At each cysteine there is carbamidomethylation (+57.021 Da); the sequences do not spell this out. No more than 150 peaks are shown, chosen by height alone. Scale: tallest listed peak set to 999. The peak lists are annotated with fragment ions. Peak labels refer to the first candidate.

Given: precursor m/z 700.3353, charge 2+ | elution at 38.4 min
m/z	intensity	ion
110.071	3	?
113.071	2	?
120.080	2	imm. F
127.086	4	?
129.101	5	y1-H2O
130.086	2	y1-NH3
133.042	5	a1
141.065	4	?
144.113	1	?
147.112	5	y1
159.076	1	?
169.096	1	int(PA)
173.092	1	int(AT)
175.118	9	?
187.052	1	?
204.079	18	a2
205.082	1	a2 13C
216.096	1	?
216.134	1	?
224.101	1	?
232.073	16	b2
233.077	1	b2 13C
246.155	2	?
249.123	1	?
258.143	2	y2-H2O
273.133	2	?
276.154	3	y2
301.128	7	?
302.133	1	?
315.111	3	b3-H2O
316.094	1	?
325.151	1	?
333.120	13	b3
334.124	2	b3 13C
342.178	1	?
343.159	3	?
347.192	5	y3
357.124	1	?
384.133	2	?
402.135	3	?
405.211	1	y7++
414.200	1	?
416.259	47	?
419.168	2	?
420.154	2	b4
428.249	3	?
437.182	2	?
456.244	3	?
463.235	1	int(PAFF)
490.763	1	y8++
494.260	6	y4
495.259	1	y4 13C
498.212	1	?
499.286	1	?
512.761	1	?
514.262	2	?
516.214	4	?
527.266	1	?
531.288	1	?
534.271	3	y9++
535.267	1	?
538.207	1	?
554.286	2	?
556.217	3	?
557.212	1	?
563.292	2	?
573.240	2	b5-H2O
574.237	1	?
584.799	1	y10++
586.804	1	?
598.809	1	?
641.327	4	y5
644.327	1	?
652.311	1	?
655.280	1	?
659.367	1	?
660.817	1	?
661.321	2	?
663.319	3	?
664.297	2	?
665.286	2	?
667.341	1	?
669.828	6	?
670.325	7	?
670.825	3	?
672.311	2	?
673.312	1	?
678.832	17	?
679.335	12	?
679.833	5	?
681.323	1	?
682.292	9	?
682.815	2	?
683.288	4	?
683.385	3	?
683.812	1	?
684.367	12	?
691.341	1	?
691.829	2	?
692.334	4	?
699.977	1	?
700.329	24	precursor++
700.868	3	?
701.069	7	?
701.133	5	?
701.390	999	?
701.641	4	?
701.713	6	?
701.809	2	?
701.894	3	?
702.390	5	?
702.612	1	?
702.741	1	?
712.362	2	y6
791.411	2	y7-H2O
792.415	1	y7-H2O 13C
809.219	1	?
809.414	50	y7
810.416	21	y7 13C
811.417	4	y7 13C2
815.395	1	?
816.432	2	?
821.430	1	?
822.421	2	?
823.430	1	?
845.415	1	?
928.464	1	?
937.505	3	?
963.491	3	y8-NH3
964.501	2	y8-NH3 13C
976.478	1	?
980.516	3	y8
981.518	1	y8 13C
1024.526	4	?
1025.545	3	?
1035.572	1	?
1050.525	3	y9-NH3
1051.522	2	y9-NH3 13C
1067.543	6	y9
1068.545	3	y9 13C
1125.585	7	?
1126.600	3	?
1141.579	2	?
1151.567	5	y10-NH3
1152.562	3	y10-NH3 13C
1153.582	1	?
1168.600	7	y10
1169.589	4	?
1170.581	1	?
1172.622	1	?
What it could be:
1. CATSK(+43.01)PAFFAEK | 90%
Formula: C62H94N16O19S | Precursor mass error: -3.0 ppm | Matched intensity: 16% | Protein: Annexin A1 (ANXA1, P04083) | Position in protein: 270-281 | Order not fixed by the main ion series: C1-A2

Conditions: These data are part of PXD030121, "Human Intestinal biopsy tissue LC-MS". The sample material stems from Homo sapiens. The peptides come from proteins digested with trypsin. Data were collected with HCD fragmentation on Orbitrap Exploris 480.